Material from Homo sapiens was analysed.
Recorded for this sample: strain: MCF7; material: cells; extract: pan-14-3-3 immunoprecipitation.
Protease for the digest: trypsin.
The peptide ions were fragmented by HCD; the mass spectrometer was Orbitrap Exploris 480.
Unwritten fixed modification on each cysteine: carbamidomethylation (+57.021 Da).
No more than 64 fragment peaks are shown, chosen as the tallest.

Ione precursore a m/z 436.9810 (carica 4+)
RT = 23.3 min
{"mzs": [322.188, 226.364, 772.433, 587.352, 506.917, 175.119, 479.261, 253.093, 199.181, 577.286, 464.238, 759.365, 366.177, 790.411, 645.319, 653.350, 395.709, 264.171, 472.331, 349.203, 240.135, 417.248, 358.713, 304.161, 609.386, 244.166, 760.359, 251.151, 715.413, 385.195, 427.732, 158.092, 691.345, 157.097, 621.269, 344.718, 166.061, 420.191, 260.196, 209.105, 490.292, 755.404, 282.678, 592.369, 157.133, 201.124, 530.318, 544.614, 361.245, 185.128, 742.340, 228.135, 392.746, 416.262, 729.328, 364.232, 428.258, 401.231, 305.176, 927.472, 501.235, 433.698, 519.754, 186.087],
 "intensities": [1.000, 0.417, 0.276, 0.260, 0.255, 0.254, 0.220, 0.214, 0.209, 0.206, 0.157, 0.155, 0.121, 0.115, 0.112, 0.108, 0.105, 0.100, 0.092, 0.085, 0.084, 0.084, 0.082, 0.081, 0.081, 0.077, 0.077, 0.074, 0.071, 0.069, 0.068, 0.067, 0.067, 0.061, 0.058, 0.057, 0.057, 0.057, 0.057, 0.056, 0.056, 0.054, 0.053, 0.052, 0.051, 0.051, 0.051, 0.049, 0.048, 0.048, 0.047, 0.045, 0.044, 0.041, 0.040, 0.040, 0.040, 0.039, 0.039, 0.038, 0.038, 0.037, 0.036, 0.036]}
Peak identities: a2 at 199.181; b4++ at 240.135; y2 at 260.196; y3 at 361.245; b3 at 364.232; int(IHD) at 366.177; y9+++ at 385.195; y6++ at 395.709; y7++ at 464.238; b4 at 479.261; y4 at 490.292; y12+++ at 506.917; y8-H2O++ at 519.754; y13+++ at 544.614; y9++ at 577.286; y5 at 653.350; y11++ at 691.345; y6 at 790.411; y7 at 927.472
Hits:
#1 LIHDLPEHHYETLK: 0.99
Cleavages seen: 11 of 13; Source protein: Rho GTPase-activating protein 21 (ARHGAP21, Q5T5U3); Position in protein: 1262-1275; Neutral mass: 1743.895 Da; Order not shown by the fragments: P6-E7, L13-K14
Likely also present: VGQGLIER (2+, m/z 436.25): b2 at 157.097; y1 at 175.119; y2 at 304.161; y3 at 417.248; y5 at 587.352; y6 at 715.413; y7 at 772.433